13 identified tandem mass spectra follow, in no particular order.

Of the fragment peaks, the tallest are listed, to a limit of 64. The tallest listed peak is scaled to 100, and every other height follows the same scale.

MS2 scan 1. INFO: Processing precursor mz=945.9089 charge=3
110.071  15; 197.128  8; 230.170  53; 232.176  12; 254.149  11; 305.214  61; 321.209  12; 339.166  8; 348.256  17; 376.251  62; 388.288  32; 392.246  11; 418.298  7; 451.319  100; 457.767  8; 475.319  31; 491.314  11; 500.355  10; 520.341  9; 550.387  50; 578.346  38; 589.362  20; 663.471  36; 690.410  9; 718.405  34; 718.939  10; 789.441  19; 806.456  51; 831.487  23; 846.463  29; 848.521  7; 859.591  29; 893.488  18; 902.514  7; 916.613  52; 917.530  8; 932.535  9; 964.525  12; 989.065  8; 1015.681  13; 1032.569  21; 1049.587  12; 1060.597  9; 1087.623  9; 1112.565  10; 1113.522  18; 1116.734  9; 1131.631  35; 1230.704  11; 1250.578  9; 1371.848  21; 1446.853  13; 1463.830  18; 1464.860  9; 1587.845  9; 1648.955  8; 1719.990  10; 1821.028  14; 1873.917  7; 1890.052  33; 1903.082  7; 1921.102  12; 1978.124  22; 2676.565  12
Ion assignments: {"y1": 451.319, "y2": 550.387, "y3": 663.471, "y5": 859.591, "y6": 916.613, "y7": 1015.681, "y8": 1116.734, "y11": 1371.848, "b1": 376.251, "b2": 475.319, "b3": 589.362, "b4": 718.405, "b5": 789.441, "b6": 846.463, "b8": 1032.569, "b9": 1464.860, "b11": 1648.955, "b12": 1719.990, "b13": 1821.028, "b15^2": 989.065, "b9-18": 1446.853, "b13-17^2": 902.514, "b14-17": 1903.082, "a1": 348.256, "a4": 690.410, "int PV": 197.128, "int VGP": 254.149, "int SK[TMTpro]": 520.341, "cleaved tag": 305.214}
Sequence: [TMTpro]-AVNEAGVSK[TMTpro]PSATVGPVIVK[TMTpro]
Certainty: 99%
PTMs: a TMTpro tag on the N-terminus, a TMTpro tag on K9 and a TMTpro tag on K20
Intensity explained: 55%
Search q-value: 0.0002
From protein: Titin (Ttn, A2ASS6)

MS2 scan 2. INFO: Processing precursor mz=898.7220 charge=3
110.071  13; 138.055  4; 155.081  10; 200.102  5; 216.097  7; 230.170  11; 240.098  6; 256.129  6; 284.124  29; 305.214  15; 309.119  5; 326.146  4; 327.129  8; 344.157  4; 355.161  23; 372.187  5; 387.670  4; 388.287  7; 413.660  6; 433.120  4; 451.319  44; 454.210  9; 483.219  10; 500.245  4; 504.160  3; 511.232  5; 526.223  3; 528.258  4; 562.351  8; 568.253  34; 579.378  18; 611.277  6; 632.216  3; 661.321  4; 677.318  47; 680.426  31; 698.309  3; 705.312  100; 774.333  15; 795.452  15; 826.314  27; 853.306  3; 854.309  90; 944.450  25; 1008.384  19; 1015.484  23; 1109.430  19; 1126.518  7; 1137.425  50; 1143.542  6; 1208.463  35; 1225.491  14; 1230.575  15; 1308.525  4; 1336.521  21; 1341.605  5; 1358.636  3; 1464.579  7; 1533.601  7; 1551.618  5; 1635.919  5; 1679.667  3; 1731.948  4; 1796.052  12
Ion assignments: {"y1": 451.319, "y2": 579.378, "y3": 680.426, "y4": 795.452, "y5": 944.450, "y6": 1015.484, "y7": 1143.542, "y8": 1230.575, "y9": 1358.636, "b1": 454.210, "b2": 511.232, "b3": 568.253, "b4": 705.312, "b5": 854.309, "b7": 1008.384, "b8": 1137.425, "b9": 1208.463, "b10": 1336.521, "b11": 1464.579, "b12": 1551.618, "b13": 1679.667, "y2-17": 562.351, "y7-17": 1126.518, "y9-17": 1341.605, "b4-18^2": 344.157, "b12-18": 1533.601, "a4": 677.318, "a5": 826.314, "a8": 1109.430, "a10": 1308.525, "int PG": 155.081, "int AQ": 200.102, "int QS": 216.097, "int PGE": 284.124, "int PGEA": 355.161, "int C[+45.9877]PGE": 433.120, "int PGEAQ": 483.219, "int PGEAQQ": 611.277, "imm(H)": 110.071, "cleaved tag": 305.214}
Sequence: [+304.2071]-C[+45.9877]GGHC[+45.9877]PGEAQQSQAC[+45.9877]DTQK[+304.2071]
Certainty: 90%
From protein: Properdin (Cfp, P11680)

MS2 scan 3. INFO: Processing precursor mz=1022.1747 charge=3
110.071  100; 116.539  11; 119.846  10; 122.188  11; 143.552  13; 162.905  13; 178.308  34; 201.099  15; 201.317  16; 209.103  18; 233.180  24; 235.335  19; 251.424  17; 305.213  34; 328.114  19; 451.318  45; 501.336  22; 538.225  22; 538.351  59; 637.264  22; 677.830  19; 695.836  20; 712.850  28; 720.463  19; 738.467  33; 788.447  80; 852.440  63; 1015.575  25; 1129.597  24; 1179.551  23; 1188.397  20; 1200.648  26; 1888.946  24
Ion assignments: {"y1": 451.318, "y2": 538.351, "y4": 738.467, "y7": 1129.597, "y8": 1200.648, "b5": 852.440, "b8": 1179.551, "y4-18": 720.463, "b2-64": 501.336, "b5-64": 788.447, "int HA": 209.103, "int DPD": 328.114, "imm(H)": 110.071, "cleaved tag": 305.213}
Sequence: [TMTpro]-M[Oxidation]IATDPDDTHAYNVADFESLSK[TMTpro]
Certainty: 90%
PTMs: a TMTpro tag on the N-terminus, oxidation on M1 and a TMTpro tag on K22
Intensity explained: 61%
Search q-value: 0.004
From protein: Collagen alpha-1(XII) chain (Col12a1, Q60847)

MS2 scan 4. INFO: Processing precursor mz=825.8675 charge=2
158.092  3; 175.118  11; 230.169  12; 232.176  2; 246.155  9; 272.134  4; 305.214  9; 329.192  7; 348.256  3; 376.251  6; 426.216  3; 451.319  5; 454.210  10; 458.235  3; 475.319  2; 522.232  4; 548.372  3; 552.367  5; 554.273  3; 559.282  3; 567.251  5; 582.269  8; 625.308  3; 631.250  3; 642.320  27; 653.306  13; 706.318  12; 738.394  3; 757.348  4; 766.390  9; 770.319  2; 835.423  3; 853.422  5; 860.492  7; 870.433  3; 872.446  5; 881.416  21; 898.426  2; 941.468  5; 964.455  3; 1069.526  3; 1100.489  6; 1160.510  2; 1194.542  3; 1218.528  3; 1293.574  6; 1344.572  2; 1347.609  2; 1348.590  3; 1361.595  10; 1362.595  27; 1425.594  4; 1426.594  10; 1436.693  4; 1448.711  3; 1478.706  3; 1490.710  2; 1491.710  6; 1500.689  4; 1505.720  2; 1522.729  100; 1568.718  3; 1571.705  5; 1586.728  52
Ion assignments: {"y1": 175.118, "y2": 246.155, "y4": 522.232, "y6": 770.319, "b1": 454.210, "b2": 582.269, "b3": 653.306, "b4": 766.390, "b5": 881.416, "y1-17": 158.092, "y3-64": 329.192, "y4-64": 458.235, "y5-64": 559.282, "y6-64": 706.318, "b6-64": 964.455, "b8-64": 1194.542, "a1": 426.216, "a2": 554.273, "a3": 625.308, "a4": 738.394, "a5": 853.422, "cleaved tag": 305.214}
Sequence: [+304.2071]-C[+45.9877]QALDM[+15.9949]TEM[+15.9949]AR
Certainty: 90%
From protein: Kininogen-1 (Kng1, O08677)

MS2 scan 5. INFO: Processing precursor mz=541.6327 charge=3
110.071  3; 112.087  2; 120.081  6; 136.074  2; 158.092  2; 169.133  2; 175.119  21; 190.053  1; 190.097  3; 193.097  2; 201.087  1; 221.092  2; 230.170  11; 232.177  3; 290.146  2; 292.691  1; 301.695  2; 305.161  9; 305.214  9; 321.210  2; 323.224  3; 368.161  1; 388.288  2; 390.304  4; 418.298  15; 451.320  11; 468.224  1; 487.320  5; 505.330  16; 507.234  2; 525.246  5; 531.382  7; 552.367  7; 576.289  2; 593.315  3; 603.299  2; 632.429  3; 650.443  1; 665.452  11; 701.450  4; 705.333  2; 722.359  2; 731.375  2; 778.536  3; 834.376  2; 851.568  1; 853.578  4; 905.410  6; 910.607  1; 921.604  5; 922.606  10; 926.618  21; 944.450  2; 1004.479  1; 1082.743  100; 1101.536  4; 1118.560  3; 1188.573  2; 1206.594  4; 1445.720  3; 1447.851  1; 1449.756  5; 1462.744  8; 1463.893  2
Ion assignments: {"y1": 175.119, "y2": 290.146, "y4": 593.315, "y5": 722.359, "y9": 1118.560, "y10^2": 603.299, "b1": 418.298, "b2": 505.330, "b4": 701.450, "y1-17": 158.092, "y4-17": 576.289, "y5-17": 705.333, "y6-17": 834.376, "y7-17": 905.410, "y8-17": 1004.479, "y9-17": 1101.536, "y10-17": 1188.573, "b2-18": 487.320, "a1": 390.304, "imm(R-17)": 112.087, "imm(F)": 120.081, "cleaved tag": 305.214}
Sequence: [TMTpro]-LSPVAEEFRDR
Certainty: 99%
PTMs: a TMTpro tag on the N-terminus
Intensity explained: 30%
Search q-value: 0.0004
From protein: Apolipoprotein A-I (Apoa1, Q00623)

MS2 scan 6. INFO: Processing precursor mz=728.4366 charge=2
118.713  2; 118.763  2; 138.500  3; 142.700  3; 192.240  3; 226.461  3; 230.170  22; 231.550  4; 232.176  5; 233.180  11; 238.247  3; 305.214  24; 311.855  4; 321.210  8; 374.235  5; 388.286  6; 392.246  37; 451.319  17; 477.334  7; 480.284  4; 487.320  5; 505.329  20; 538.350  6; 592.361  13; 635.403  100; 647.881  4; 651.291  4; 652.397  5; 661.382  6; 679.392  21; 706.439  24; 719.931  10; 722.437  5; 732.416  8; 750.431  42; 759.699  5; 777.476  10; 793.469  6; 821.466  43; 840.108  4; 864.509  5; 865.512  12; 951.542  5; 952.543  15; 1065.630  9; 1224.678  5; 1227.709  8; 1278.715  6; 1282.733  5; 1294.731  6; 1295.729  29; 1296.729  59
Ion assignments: {"y1": 451.319, "y2": 538.350, "y3": 635.403, "y4": 706.439, "y5": 777.476, "y6": 864.509, "y7": 951.542, "b1": 392.246, "b2": 505.329, "b3": 592.361, "b4": 679.392, "b5": 750.431, "b6": 821.466, "b2-18": 487.320, "b4-18": 661.382, "b5-18": 732.416, "a2": 477.334, "a5": 722.437, "a6": 793.469, "cleaved tag": 305.214}
Sequence: [TMTpro]-SISSAAPSK[TMTpro]
Certainty: 99%
PTMs: a TMTpro tag on the N-terminus and a TMTpro tag on K9
Intensity explained: 60%
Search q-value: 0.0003
From protein: Caveolae-associated protein 4 (Cavin4, A2AMM0)

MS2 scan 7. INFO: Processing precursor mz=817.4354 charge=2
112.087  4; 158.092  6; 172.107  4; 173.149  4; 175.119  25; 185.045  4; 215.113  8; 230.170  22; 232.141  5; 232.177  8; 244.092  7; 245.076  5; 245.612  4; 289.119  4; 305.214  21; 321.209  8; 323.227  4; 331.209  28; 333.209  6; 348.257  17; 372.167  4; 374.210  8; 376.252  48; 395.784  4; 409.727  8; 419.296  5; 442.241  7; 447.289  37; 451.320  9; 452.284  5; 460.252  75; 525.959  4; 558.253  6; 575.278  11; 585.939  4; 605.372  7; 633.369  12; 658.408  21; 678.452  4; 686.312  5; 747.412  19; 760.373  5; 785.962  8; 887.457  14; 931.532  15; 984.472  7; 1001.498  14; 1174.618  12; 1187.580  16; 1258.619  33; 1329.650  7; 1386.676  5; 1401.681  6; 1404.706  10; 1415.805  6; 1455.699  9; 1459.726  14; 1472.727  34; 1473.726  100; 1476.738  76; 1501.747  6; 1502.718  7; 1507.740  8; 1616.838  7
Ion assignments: {"y1": 175.119, "y2": 232.141, "y3": 331.209, "y4": 460.252, "y5": 575.278, "y8": 887.457, "y9": 1001.498, "y10": 1187.580, "y11": 1258.619, "b1": 376.252, "b2": 447.289, "b3": 633.369, "b4": 747.412, "b6": 931.532, "b8": 1174.618, "y1-17": 158.092, "y2-17": 215.113, "y4-18": 442.241, "y5-17": 558.253, "y6-17": 686.312, "y9-17": 984.472, "a1": 348.257, "a2": 419.296, "a3": 605.372, "int QD": 244.092, "int DE": 245.076, "int AWN": 372.167, "imm(R-17)": 112.087, "cleaved tag": 305.214}
Sequence: [TMTpro]-AAWNALQDEVGR
Certainty: 99%
PTMs: a TMTpro tag on the N-terminus
Intensity explained: 52%
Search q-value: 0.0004
From protein: Optic atrophy 3 protein homolog (Opa3, Q505D7)

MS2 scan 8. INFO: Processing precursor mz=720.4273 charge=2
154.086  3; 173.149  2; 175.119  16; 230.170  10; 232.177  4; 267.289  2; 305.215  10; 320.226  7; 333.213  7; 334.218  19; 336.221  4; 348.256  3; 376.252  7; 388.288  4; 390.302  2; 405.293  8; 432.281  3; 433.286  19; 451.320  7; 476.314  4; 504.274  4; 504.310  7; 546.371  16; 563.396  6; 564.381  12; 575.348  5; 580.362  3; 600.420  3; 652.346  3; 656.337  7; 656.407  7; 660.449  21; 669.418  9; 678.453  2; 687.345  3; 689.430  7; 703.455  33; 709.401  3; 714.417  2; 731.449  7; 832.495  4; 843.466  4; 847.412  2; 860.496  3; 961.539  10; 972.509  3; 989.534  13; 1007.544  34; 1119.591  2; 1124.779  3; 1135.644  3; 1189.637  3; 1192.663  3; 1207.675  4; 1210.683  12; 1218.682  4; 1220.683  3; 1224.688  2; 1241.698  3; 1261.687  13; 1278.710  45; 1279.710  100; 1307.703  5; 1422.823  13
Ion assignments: {"y1": 451.320, "y2": 580.362, "y3": 709.401, "b1": 376.252, "b2": 504.310, "b3": 575.348, "b4": 731.449, "b5": 860.496, "b6": 989.534, "b4-17": 714.417, "b5-17": 843.466, "b6-17": 972.509, "a1": 348.256, "a2": 476.314, "a4": 703.455, "a5": 832.495, "a6": 961.539, "cleaved tag": 305.215}
Sequence: [TMTpro]-AQAREEK[TMTpro]
Certainty: 90%
PTMs: a TMTpro tag on the N-terminus and a TMTpro tag on K7
Intensity explained: 22%
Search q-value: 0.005

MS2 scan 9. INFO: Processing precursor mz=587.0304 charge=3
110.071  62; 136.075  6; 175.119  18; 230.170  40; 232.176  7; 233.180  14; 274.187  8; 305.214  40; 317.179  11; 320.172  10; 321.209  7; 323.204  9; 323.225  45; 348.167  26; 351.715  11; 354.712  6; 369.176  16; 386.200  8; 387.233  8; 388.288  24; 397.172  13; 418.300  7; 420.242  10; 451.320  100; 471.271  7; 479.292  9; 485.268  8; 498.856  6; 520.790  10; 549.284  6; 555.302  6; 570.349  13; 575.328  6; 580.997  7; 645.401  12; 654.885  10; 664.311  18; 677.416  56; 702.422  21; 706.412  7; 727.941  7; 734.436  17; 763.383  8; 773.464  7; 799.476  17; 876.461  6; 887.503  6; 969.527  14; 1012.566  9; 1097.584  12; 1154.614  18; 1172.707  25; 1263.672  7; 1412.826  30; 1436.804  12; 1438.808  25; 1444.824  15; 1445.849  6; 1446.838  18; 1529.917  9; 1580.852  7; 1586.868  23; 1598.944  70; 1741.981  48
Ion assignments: {"y1": 451.320, "y3^2": 498.856, "b1": 420.242, "b2": 549.284, "b3": 664.311, "b4": 763.383, "b5": 876.461, "b6^2": 654.885, "cleaved tag": 305.214}
Sequence: [TMTpro]-DEDVLK[TMTpro]K[TMTpro]
Certainty: 90%
PTMs: a TMTpro tag on the N-terminus, a TMTpro tag on K6 and a TMTpro tag on K7
Intensity explained: 18%
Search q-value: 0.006
From protein: ATP-dependent RNA helicase DDX39A (Ddx39a, Q8VDW0)

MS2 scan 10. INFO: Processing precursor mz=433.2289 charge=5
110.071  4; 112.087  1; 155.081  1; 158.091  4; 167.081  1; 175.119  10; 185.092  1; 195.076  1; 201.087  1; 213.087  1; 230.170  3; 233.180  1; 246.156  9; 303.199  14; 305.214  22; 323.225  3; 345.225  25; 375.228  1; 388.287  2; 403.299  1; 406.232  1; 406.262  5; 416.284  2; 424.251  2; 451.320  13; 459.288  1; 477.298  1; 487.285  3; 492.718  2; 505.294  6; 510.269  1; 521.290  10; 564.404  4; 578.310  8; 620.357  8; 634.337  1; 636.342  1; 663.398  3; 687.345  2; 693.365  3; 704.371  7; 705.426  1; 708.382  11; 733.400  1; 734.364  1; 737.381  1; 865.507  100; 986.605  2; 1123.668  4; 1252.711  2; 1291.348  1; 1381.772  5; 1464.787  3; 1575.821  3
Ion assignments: {"y1": 451.320, "y2": 564.404, "y5": 986.605, "y6": 1123.668, "y6^3": 375.228, "y7": 1252.711, "y9^3": 510.269, "b2": 505.294, "b3": 634.337, "y9-64": 1464.787, "b2-18": 487.285, "a1": 406.262, "a2": 477.298, "imm(H)": 110.071, "imm(R-17)": 112.087, "cleaved tag": 305.214}
Sequence: [TMTpro]-EAEM[Oxidation]EEHREHIK[TMTpro]
Certainty: 99%
PTMs: a TMTpro tag on the N-terminus, oxidation on M4 and a TMTpro tag on K12
Intensity explained: 22%
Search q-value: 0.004
From protein: Eukaryotic translation initiation factor 4 gamma 1 (Eif4g1, Q6NZJ6)

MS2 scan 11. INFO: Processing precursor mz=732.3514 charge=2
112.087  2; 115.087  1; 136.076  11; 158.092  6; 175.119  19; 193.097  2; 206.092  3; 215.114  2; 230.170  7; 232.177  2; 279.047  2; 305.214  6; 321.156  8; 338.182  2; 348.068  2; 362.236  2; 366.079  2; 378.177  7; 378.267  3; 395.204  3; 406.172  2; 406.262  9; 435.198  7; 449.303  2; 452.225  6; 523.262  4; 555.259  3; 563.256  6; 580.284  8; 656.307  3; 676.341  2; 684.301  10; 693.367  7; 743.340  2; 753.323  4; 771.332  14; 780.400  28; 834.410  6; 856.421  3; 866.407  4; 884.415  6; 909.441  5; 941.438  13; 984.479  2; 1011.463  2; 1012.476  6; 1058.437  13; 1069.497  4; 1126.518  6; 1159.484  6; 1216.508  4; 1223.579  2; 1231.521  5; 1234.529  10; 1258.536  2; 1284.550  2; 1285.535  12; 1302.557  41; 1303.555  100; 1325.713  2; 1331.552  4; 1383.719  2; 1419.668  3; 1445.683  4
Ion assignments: {"y1": 175.119, "y2": 338.182, "y3": 395.204, "y4": 452.225, "y5": 523.262, "y6": 580.284, "y7": 693.367, "y8": 780.400, "y9": 909.441, "y10": 1058.437, "b1": 406.262, "b2": 555.259, "b3": 684.301, "b4": 771.332, "b5": 884.415, "b6": 941.438, "b7": 1012.476, "b8": 1069.497, "b9": 1126.518, "y1-17": 158.092, "y2-17": 321.156, "y3-17": 378.177, "y4-17": 435.198, "y6-17": 563.256, "y7-17": 676.341, "b4-18": 753.323, "b5-18": 866.407, "a1": 378.267, "a3": 656.307, "a4": 743.340, "a5": 856.421, "a7": 984.479, "int C[+45.9877]E": 279.047, "int C[+45.9877]ES-18": 348.068, "int C[+45.9877]ES": 366.079, "imm(R-17)": 112.087, "imm(Y)": 136.076, "cleaved tag": 305.214}
Sequence: [+304.2071]-TC[+45.9877]ESLGAGGYR
Certainty: 90%
From protein: Basement membrane-specific heparan sulfate proteoglycan core protein (Hspg2, Q05793)

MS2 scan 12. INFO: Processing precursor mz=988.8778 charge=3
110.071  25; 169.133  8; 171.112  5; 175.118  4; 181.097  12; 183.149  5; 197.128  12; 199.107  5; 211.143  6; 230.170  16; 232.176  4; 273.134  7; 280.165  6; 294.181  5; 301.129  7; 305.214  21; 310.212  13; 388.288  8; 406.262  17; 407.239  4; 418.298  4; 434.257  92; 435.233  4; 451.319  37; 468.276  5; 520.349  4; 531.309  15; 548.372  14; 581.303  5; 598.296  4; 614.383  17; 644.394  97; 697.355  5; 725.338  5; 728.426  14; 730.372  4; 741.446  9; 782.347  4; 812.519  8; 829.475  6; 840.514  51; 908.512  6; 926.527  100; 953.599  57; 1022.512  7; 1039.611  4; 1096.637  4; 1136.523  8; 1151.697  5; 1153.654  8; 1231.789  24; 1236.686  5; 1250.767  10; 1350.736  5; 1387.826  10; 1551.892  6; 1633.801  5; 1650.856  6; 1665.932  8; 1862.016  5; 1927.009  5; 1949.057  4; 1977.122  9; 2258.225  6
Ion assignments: {"y1": 451.319, "y2": 614.383, "y3": 728.426, "y4": 829.475, "y5": 926.527, "y6": 1039.611, "y7": 1096.637, "y8": 1153.654, "b1": 434.257, "b2": 531.309, "b3": 644.394, "b4": 741.446, "b5": 840.514, "b6": 953.599, "b8": 1151.697, "b9": 1250.767, "b10": 1387.826, "y5-18": 908.512, "y9-64": 1236.686, "y10-64": 1350.736, "y12-64": 1650.856, "b15-64": 1862.016, "a1": 406.262, "a5": 812.519, "int PV-28": 169.133, "int GI": 171.112, "int PT-18": 181.097, "int PI-28": 183.149, "int PV": 197.128, "int PT": 199.107, "int PI": 211.143, "int HY-28": 273.134, "int HY": 301.129, "int IPV": 310.212, "int PTVH": 435.233, "int PIPVL": 520.349, "int PTVHY": 598.296, "imm(H)": 110.071, "cleaved tag": 305.214}
Sequence: [TMTpro]-EPIPVLPTVHYNM[Oxidation]GGIPTNYK[TMTpro]
Certainty: 99%
PTMs: a TMTpro tag on the N-terminus, oxidation on M13 and a TMTpro tag on K21
Intensity explained: 81%
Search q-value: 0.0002
From protein: Succinate dehydrogenase [ubiquinone] flavoprotein subunit, mitochondrial (Sdha, Q8K2B3)

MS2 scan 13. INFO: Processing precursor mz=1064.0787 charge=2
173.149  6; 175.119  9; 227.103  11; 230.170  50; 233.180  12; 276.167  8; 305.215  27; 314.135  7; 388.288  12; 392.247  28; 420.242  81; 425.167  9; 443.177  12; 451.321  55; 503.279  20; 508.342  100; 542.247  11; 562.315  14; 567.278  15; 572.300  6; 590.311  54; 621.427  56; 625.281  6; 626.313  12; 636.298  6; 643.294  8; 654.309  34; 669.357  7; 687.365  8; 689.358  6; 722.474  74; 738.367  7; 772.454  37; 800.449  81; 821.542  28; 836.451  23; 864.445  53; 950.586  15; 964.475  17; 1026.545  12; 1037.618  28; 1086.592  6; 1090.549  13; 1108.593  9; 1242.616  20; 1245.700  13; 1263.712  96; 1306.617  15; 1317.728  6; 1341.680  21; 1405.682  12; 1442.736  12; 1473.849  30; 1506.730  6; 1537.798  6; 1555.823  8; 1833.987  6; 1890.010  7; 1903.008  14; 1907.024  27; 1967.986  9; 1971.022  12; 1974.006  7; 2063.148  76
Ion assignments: {"y1": 451.321, "y2": 508.342, "y3": 621.427, "y4": 722.474, "y5": 821.542, "y6": 950.586, "y7": 1037.618, "y9": 1263.712, "y11": 1473.849, "b1": 420.242, "b2": 567.278, "b3": 654.309, "b5": 864.445, "b7": 1090.549, "b9": 1306.617, "b10": 1405.682, "b11": 1506.730, "y9-18": 1245.700, "b2-64": 503.279, "b3-64": 590.311, "b3-18": 636.298, "b4-64": 687.365, "b5-64": 800.449, "b7-64": 1026.545, "b9-64": 1242.616, "b10-64": 1341.680, "b11-64": 1442.736, "b12-64": 1555.823, "a1": 392.247, "a3": 626.313, "a5": 836.451, "int PE": 227.103, "int PES": 314.135, "int PESE": 443.177, "int PESEV": 542.247, "int PESEVT": 643.294, "cleaved tag": 305.215}
Sequence: [TMTpro]-DM[Oxidation]SPLPESEVTLGK[TMTpro]
Certainty: 99%
PTMs: a TMTpro tag on the N-terminus, oxidation on M2 and a TMTpro tag on K14
Intensity explained: 74%
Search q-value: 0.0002
From protein: Microtubule-associated protein 4 (Map4, P27546)

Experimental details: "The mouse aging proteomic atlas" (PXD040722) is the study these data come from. Derived from Mus musculus. The digest was prepared with trypsin. MS instrument: Orbitrap Fusion Lumos.